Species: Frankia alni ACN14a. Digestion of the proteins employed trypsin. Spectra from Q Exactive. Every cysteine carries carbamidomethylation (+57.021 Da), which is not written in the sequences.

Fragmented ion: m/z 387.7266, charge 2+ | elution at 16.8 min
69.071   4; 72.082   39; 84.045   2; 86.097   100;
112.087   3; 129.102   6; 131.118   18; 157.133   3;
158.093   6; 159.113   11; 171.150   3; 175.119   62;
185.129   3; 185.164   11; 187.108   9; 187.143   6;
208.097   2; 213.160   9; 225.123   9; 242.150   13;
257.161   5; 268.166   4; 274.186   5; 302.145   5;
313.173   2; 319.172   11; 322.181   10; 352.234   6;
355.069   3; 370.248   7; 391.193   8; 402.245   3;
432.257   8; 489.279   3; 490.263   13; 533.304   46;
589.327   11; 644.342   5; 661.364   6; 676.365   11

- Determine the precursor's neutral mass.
  Using (m/z − 1.00728) × 2, the mass is 773.439 Da.

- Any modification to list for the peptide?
  No modification to report.

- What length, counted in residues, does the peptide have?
  7 residues.

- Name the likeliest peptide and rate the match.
  1. IQTIGSR (99%)

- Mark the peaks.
  84.05 imm Q-NH3; 86.10 imm L/I; 112.09 imm R-NH3; 158.09 y1-NH3; 175.12 y1; 225.12 b2-NH3; 242.15 b2; 302.15 y3-NH3; 319.17 y3; 322.18 y6-H2O²⁺; 432.26 y4; 533.30 y5; 644.34 y6-NH3; 661.36 y6

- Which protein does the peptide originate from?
  Nucleotidyltransferase (FRAAL6649, Q0RBB4), residues 174 to 180.

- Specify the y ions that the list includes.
  y1, y3, y4, y5 and y6.

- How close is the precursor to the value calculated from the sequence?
  With a calculated m/z of 387.7271, the error comes to -1.2 ppm.